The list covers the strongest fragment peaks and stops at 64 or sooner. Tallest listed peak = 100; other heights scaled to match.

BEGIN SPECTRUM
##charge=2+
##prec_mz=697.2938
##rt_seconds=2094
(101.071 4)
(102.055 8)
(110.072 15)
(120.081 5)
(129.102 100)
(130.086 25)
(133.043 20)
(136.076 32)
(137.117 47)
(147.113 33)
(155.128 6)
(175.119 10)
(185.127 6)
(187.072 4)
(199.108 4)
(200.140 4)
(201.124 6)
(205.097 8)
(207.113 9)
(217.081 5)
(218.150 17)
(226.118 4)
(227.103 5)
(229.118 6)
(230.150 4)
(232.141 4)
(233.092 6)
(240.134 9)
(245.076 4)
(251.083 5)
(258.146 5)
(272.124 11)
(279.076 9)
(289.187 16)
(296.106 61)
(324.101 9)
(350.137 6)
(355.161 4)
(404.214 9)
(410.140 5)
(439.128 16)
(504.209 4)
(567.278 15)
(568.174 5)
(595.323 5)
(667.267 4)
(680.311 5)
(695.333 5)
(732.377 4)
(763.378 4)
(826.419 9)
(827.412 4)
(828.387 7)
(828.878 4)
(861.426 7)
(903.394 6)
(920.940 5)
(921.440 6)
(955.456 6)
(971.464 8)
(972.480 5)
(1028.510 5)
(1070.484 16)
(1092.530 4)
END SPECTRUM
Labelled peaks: 147.113 [y1] | 218.150 [y2] | 289.187 [y3] | 404.214 [y4] | 567.278 [y5] | 826.419 [y7] | 955.456 [y8] | 1070.484 [y9] | 324.101 [b2] | 439.128 [b3] | 568.174 [b4] | 129.102 [y1-H2O] | 130.086 [y1-NH3] | 200.140 [y2-H2O] | 201.124 [y2-NH3] | 680.311 [y6-H2O] | 133.043 [a1] | 296.106 [a2] | 187.072 [internal DA] | 217.081 [internal DE-CO] | 230.150 [internal EK-CO] | 240.134 [internal EK-H2O] | 245.076 [internal DE] | 258.146 [internal EK] | 350.137 [internal YDA] | 410.140 [internal MYD] | 504.209 [internal DEKM] | 102.055 [imm E] | 136.076 [imm Y]
Peptide: C(cam)YDEKMYDAAK
Match confidence: 0.99
Modifications: carbamidomethylation on C1 | Error: +2.9 ppm | Intensity explained: 64% | Source protein: Clathrin heavy chain 1 (CLTC, Q00610) | Position in protein: 1205-1215 | Residues the ladder does not order: C1-Y2, K5-M6

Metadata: The sample was sourced from Homo sapiens. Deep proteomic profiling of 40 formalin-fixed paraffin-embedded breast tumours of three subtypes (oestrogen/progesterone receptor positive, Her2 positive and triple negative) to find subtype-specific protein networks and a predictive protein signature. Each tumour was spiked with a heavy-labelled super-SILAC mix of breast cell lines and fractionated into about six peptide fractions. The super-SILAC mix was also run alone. Cleaved with trypsin. Fragmentation | HCD.